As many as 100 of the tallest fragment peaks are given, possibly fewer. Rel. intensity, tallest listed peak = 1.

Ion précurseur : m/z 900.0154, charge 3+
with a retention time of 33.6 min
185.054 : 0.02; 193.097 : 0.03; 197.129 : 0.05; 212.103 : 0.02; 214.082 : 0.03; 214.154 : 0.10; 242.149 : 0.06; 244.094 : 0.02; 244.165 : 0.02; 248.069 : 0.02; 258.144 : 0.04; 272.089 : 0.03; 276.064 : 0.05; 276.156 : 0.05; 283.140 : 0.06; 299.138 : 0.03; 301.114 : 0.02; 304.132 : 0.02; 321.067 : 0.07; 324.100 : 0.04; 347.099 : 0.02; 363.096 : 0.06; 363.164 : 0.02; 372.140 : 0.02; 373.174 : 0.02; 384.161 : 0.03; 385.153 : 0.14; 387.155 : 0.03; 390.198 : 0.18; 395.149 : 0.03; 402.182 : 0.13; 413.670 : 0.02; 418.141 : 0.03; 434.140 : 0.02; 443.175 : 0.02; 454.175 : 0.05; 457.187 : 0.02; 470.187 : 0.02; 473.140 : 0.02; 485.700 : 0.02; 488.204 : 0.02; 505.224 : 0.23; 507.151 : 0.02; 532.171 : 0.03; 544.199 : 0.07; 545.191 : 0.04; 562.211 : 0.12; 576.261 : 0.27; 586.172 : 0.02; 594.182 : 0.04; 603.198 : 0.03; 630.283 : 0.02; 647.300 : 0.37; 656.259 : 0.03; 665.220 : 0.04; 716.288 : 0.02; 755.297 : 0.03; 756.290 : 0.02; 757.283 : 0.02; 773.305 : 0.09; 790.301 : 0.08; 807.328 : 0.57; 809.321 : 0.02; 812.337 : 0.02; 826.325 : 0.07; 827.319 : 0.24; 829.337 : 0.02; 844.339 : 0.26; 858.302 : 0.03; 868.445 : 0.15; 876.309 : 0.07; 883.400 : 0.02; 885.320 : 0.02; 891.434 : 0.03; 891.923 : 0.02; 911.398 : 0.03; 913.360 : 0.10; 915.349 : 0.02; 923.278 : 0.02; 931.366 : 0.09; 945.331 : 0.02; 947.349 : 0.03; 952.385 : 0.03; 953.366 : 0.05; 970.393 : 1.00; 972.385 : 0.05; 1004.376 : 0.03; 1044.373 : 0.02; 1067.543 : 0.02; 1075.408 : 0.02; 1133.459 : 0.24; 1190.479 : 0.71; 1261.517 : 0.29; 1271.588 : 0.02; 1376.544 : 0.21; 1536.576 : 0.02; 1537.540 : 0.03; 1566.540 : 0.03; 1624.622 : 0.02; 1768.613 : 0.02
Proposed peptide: QIC[Carbamidomethyl]C[Carbamidomethyl]PNASGSSC[Carbamidomethyl]DAGYYC[Carbamidomethyl]AADNEK (confident, 99%)
Modifications: carbamidomethylation on C3, carbamidomethylation on C4, carbamidomethylation on C12 and carbamidomethylation on C18
Formula: C106H160N32O43S4
Theoretical neutral mass: 2697.0200 Da
Share of listed intensity explained: 79%
Bonds covered: 17 of 23
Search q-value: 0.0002
Measured neutral mass: 2697.024 Da
Specificity: one end was not made by the enzyme
Identified fragments:
212.103	internal PN
214.154	a2
242.149	b2
244.094	internal NE
248.069	internal SC[Carbamidomethyl]
258.144	y2-H2O
276.064	internal C[Carbamidomethyl]D
276.156	y2
283.140	internal PNA
301.114	internal ADN
321.067	internal C[Carbamidomethyl]C[Carbamidomethyl]
324.100	internal YC[Carbamidomethyl]
363.096	internal SC[Carbamidomethyl]D
373.174	y3-NH3
385.153	b3-NH3
390.198	y3
402.182	b3
418.141	internal C[Carbamidomethyl]AAD
485.700	y8^2+
488.204	y4-NH3
505.224	y4
544.199	b4-H2O
545.191	b4-NH3
562.211	b4
576.261	y5
647.300	y6
755.297	b6-H2O
756.290	b6-NH3
773.305	b6
790.301	y7-NH3
807.328	y7
826.325	b7-H2O
827.319	b7-NH3
844.339	b7
913.360	b8-H2O
952.385	y8-H2O
953.366	y8-NH3
970.393	y8
1133.459	y9
1190.479	y10
1261.517	y11
1376.544	y12
1536.576	y13

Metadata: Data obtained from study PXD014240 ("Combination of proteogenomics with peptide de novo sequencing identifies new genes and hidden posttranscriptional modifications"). The sample was prepared from Sordaria macrospora. Enzyme: trypsin.